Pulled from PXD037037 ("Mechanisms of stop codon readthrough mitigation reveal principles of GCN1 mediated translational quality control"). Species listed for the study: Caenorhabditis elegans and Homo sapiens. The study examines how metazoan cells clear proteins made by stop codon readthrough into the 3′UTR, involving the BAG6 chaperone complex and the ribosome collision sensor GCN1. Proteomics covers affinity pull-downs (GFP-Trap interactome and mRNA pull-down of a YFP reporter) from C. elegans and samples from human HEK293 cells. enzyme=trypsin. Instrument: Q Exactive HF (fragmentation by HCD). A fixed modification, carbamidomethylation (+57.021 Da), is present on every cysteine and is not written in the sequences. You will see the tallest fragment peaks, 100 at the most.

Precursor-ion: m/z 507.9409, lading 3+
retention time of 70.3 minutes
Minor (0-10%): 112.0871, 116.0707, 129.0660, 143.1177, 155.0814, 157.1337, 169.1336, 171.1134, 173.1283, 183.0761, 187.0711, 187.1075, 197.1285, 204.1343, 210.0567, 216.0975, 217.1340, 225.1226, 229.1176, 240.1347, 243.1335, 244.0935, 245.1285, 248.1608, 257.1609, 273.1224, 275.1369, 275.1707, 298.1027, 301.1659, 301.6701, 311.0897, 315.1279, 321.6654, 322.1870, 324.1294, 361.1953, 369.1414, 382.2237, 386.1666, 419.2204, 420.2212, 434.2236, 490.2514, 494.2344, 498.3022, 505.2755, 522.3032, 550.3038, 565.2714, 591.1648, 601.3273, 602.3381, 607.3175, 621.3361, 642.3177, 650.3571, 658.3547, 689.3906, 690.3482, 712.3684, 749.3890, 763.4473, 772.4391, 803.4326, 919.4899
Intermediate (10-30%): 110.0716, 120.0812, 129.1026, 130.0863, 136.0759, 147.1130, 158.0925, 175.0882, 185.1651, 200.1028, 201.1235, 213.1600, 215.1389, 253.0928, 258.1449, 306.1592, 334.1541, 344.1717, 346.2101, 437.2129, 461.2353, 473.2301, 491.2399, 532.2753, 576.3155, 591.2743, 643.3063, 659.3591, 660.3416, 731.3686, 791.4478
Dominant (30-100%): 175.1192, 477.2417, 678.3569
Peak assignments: y1 +K = 147.11, y2 +Q = 275.17, y3 +A = 346.21, y4 +D = 461.24, y5 +A = 532.28, y6 +Q = 660.34, y7 +A = 731.37, b3 +LAH = 322.19, b4 +D = 437.21, b5 +I = 550.30, b6 +A = 621.34, b7 +G = 678.36, b8 +L = 791.45, y1-H2O = 129.10, y1-NH3 = 130.09, y2-H2O = 257.16, y2-NH3 = 258.14, y6-H2O = 642.32, y6-NH3 = 643.31, y6-H2O++ = 321.67, a2 = 157.13, a5 = 522.30, a8 = 763.45, int(QAD) = 315.13, int(AHD) = 324.13, int(AQAD) = 386.17, imm H = 110.07
Putative IDs: {"LAHDIAGLAQADAQK": 0.99}
Mods: none; Calculated mass: 1520.7947 Da; Precursor error: +4.0 ppm; Explained intensity: 32%; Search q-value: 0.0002; Neutral mass: 1520.801 Da; Stretches of unproven order: L1-H3